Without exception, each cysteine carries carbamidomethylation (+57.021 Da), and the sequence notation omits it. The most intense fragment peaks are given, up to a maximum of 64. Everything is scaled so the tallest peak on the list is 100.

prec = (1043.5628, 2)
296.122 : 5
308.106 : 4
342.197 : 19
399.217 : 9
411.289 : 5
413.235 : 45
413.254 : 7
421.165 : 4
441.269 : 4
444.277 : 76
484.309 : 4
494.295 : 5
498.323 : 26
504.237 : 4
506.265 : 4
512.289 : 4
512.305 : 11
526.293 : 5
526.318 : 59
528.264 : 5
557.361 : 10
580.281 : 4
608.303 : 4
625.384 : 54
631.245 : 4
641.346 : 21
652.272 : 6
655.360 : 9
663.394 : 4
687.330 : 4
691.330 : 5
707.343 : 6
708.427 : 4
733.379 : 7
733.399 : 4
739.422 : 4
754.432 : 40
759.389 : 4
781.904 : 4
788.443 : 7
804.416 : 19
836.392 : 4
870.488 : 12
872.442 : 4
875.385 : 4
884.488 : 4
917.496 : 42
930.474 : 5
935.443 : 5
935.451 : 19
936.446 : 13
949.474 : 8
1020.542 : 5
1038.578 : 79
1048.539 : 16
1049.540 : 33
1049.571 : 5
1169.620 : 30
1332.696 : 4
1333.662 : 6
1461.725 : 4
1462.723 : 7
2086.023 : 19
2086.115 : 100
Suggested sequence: LLDAIVEYMPAPTDIPSIK - very high, 99%
Monoisotopic mass: 2085.1068 Da | Precursor error: +2.0 ppm | Measured neutral mass: 2085.111 Da
Assignments: 342.197 [b3] | 413.235 [b4] | 444.277 [y4] | 498.323 [a5] | 526.318 [b5] | 557.361 [y5] | 625.384 [b6] | 655.360 [y6-NH3] | 754.432 [b7] | 870.488 [y8] | 917.496 [b8] | 930.474 [y17²⁺] | 1020.542 [a9] | 1038.578 [y10] | 1048.539 [b9] | 1169.620 [y11] | 1332.696 [y12] | 1461.725 [y13] | 1462.723 [y13 iso1] | 2086.115 [parent]

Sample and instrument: The protease here was trypsin.